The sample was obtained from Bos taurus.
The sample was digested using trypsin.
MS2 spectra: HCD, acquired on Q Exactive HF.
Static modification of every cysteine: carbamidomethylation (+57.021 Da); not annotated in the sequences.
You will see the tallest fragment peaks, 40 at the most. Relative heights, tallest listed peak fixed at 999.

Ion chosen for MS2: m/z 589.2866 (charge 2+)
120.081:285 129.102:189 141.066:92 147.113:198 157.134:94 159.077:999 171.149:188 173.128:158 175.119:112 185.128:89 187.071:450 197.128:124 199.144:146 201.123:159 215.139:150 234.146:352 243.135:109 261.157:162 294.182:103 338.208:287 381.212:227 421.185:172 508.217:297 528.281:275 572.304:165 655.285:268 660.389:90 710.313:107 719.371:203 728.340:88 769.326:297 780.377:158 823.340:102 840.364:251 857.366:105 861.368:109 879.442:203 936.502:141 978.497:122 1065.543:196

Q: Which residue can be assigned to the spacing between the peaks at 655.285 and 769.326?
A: Measured gap 114.041 versus residue mass 114.043: a match to asparagine (N).

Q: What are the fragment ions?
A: 120.081: F immonium; 129.102: y(1)-H2O; 147.113: y(1); 197.128: a(2); 261.157: y(2); 338.208: b(3); 421.185: y(3); 508.217: y(4); 655.285: y(5); 769.326: y(6); 823.340: y(7)-NH3; 840.364: y(7)

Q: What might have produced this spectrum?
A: [-17.0265]-QLLANFSCNK
Match confidence: almost certain

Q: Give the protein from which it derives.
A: Protein-glutamine gamma-glutamyltransferase E (TGM3, A6QP57), residues 668 to 677.